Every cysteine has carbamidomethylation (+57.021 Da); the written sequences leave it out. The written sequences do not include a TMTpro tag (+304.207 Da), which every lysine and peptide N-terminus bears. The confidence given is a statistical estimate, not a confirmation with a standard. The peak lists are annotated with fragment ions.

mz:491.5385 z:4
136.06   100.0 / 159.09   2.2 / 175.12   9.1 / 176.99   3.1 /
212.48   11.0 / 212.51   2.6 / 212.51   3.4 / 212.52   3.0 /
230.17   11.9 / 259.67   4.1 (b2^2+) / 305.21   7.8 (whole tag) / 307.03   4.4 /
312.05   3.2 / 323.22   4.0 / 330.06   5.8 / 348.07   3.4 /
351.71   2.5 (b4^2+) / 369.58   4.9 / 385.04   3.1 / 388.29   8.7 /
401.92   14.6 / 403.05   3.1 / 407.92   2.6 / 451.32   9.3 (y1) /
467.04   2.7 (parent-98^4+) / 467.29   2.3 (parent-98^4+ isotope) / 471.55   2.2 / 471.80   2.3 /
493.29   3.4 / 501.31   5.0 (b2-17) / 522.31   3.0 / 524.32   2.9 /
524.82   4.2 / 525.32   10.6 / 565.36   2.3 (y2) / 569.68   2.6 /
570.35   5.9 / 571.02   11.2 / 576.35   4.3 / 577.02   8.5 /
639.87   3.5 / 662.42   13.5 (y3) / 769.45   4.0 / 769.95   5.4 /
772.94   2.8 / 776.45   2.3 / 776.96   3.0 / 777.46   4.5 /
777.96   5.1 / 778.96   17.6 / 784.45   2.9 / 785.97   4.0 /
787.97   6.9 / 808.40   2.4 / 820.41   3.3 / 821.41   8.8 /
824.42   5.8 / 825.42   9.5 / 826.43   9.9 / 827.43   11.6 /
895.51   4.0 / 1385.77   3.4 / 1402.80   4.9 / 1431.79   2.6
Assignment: GRPSKS[Phospho]PNK
Conf.: 85%
Modifications: phosphorylation on S6
Chemical formula: C64[13C]21H147N18[15N]6O25P
Calculated monoisotopic mass: 1962.1233 Da
Precursor mass error: +0.8 ppm
Explained intensity: 11%
Bonds covered: 5 of 8
Neutral mass: 1962.125 Da
Stretches of unproven order: G1-R2, P3-S4, K5-S6

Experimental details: Species: Mus musculus. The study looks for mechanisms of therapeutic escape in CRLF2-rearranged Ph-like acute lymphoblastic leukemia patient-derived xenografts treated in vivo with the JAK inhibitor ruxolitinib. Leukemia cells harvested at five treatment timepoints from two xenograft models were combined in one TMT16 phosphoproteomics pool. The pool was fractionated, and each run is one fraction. The digesting enzyme was trypsin. Spectra were recorded on Q Exactive HF using HCD fragmentation.